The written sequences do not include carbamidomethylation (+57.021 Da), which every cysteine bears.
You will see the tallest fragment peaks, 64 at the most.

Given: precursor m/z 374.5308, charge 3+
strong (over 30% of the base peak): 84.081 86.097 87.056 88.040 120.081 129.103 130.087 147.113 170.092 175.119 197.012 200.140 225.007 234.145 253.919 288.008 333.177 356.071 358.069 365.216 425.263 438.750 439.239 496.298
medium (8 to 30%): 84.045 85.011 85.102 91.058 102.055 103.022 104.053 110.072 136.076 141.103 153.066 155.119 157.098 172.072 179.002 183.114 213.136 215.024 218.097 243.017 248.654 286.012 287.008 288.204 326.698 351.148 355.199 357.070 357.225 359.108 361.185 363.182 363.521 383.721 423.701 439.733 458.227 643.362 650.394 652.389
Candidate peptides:
#1 NMFIRPESK (confident)
Modifications: none; Chemical formula: C49H80N14O14S; Monoisotopic mass: 1120.5699 Da; Mass error: +0.6 ppm; Explained intensity: 34%; Bond coverage: 4 of 8; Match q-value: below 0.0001; Observed mass: 1120.571 Da; Order not shown by the fragments: N1-M2, I4-E7
Ions assigned:
86.097  immonium L/I
129.103  y1-18
84.081  immonium K-17
365.216  y6^2
120.081  immonium F
147.113  y1
438.750  y7^2
87.056  a1
234.145  y2
130.087  y1-17
104.053  immonium M
84.045  immonium E-18
102.055  immonium E
218.097  a2

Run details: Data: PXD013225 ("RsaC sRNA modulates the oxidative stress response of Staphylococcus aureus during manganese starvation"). Sample: Staphylococcus aureus. Conditions of this sample: material: cytoplasmic proteins; method: label-free nanoLC-MS/MS. Protease used: trypsin.